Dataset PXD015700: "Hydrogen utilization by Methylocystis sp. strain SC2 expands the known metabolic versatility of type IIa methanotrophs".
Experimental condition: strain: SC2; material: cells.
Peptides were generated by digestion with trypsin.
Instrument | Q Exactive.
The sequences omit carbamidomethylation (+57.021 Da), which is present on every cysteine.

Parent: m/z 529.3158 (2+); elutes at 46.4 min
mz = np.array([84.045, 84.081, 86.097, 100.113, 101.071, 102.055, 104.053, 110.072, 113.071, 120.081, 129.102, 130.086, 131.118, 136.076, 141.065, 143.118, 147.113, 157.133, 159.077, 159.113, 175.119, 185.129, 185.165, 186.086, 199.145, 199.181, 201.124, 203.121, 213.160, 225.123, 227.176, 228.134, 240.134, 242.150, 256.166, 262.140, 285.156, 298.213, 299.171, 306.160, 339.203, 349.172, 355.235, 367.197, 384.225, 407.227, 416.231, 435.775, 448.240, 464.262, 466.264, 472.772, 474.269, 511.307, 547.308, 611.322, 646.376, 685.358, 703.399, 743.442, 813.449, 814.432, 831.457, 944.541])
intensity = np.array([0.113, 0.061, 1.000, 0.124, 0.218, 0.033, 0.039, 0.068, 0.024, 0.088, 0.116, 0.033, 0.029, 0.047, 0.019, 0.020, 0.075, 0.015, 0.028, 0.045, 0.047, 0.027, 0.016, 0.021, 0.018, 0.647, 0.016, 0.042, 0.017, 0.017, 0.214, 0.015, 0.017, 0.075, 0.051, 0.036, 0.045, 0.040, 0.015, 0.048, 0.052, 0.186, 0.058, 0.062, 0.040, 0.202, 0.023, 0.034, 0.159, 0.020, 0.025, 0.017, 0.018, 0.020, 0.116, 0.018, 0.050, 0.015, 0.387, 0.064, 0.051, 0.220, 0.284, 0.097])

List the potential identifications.
#1 ILQGVVVSDK (confident)

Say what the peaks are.
y1 at 147.113; y2 at 262.140; y3 at 349.172; y4 at 448.240; y5 at 547.308; y6 at 646.376; y7 at 703.399; y8 at 831.457; y8 2+ at 416.231; y9 at 944.541; y9 2+ at 472.772; b2 at 227.176; b3 at 355.235; y1-H2O at 129.102; y1-NH3 at 130.086; y8-H2O at 813.449; y8-NH3 at 814.432; y8-H2O 2+ at 407.227; y9-NH3 2+ at 464.262; a2 at 199.181; int QG at 186.086; int VV at 199.145; int LQ at 242.150; int GVV at 256.166; int QGV at 285.156; int VVV at 298.213; int LQG at 299.171; int QGVV at 384.225; immonium Q-NH3 at 84.045; immonium K-NH3 at 84.081; immonium L/I at 86.097; immonium Q at 101.071

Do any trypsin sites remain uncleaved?
Missed sites: 0.

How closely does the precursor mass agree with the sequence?
Calc. m/z 529.3162, error -0.8 ppm.

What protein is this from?
Small ribosomal subunit protein uS17 (rpsQ, A0A3G8M8H5, Methylocystis rosea), residues 5 to 14.

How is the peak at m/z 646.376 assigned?
At m/z 646.376: y6, corresponding to the last 6 residues (VVVSDK), charge 1+.